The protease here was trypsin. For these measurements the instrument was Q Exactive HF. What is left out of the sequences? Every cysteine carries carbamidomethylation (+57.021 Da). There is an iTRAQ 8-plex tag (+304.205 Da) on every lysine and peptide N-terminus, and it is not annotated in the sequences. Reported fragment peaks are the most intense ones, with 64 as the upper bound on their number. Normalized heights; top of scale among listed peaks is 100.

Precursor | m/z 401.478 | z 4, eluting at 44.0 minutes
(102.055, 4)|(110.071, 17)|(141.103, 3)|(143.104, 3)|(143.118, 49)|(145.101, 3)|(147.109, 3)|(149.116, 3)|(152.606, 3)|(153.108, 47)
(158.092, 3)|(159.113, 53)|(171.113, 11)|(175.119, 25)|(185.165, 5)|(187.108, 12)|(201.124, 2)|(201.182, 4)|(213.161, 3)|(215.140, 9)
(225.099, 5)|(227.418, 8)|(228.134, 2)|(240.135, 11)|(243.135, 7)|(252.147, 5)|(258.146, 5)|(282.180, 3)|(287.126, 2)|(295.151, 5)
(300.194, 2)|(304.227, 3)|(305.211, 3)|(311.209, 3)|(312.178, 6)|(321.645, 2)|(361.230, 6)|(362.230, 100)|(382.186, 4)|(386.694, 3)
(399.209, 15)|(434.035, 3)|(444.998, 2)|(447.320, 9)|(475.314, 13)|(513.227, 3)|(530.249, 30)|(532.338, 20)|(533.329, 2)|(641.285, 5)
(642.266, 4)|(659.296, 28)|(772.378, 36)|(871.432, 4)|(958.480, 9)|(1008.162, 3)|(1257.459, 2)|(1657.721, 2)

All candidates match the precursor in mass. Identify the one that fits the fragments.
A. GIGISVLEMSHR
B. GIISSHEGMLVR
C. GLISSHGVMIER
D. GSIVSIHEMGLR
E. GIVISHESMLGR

Option A, GIGISVLEMSHR. Compare the matched b and y ions: 12 for A, 3 for B, 3 for C, 2 for D and 3 for E.

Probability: 0.99
Annotation: 102.055 (Imm-E), 110.071 (Imm-H), 143.118 (IG-CO internal), 158.092 (y1-NH3), 159.113 (SV-CO internal), 171.113 (IG internal), 175.119 (y1), 185.165 (VL-CO internal), 187.108 (SV internal), 201.124 (IS internal), 213.161 (VL internal), 215.140 (LE-CO internal), 225.099 (SH internal), 240.135 (GIS-H2O internal), 243.135 (LE internal), 258.146 (GIS internal), 282.180 (ISV-H2O internal), 295.151 (y2-NH3), 300.194 (ISV internal), 305.211 (whole tag), 312.178 (y2), 362.230 (b1), 382.186 (y3-NH3), 386.694 (y6++), 399.209 (y3), 447.320 (a2), 475.314 (b2), 513.227 (y4-NH3), 530.249 (y4), 532.338 (b3), 641.285 (y5-H2O), 642.266 (y5-NH3), 659.296 (y5), 772.378 (y6), 871.432 (y7), 958.480 (y8)